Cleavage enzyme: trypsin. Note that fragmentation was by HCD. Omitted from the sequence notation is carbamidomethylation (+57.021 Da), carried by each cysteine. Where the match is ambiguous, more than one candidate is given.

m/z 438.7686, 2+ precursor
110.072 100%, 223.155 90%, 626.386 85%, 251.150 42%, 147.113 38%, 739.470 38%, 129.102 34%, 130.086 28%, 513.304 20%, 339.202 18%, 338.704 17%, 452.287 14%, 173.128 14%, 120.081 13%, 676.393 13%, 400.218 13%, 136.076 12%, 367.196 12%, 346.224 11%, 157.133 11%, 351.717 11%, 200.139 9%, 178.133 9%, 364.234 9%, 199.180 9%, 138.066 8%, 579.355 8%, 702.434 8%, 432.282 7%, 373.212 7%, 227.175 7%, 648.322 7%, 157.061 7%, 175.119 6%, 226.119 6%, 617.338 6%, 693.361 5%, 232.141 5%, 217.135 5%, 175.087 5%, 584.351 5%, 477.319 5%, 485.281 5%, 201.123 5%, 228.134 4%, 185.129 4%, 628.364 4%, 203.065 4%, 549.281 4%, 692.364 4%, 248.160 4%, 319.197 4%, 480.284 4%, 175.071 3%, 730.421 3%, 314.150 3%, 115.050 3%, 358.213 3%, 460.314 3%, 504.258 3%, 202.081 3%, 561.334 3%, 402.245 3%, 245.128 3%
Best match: HIIID[Dehydrated]GVK
Est. probability: 85%
Modifications: dehydration on D5
Elemental formula: C41H69N11O10
Calculated monoisotopic mass: 875.5229 Da
Error: -0.3 ppm
Explained intensity: 64%
Bond coverage: 5 of 7
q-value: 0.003
Observed mass: 875.523 Da
Peak labels:
110.072 100% "imm(H)", 223.155 90% "a2", 626.386 85% "y6", 251.150 42% "b2", 147.113 38% "y1", 739.470 38% "y7", 129.102 34% "y1-18", 130.086 28% "y1-17", 513.304 20% "y5", 339.202 18% "?", 338.704 17% "?", 452.287 14% "?", 173.128 14% "?", 120.081 13% "?", 676.393 13% "?", 400.218 13% "y4", 136.076 12% "?", 367.196 12% "ID[Dehydrated]GV internal", 346.224 11% "b3-18", 157.133 11% "?", 351.717 11% "?", 200.139 9% "?", 178.133 9% "?", 364.234 9% "b3", 199.180 9% "II-28 internal", 138.066 8% "?", 579.355 8% "?", 702.434 8% "a7", 432.282 7% "?", 373.212 7% "?", 227.175 7% "II internal", 648.322 7% "?", 157.061 7% "?", 175.119 6% "?", 226.119 6% "?", 617.338 6% "?", 693.361 5% "?", 232.141 5% "?", 217.135 5% "?", 175.087 5% "?", 584.351 5% "?", 477.319 5% "b4", 485.281 5% "?", 201.123 5% "?", 228.134 4% "?", 185.129 4% "?", 628.364 4% "?", 203.065 4% "?", 549.281 4% "?", 692.364 4% "?", 248.160 4% "?", 319.197 4% "?", 480.284 4% "?", 175.071 3% "?", 730.421 3% "b7", 314.150 3% "?", 115.050 3% "?", 358.213 3% "?", 460.314 3% "?", 504.258 3% "?", 202.081 3% "?", 561.334 3% "?", 402.245 3% "?", 245.128 3% "?"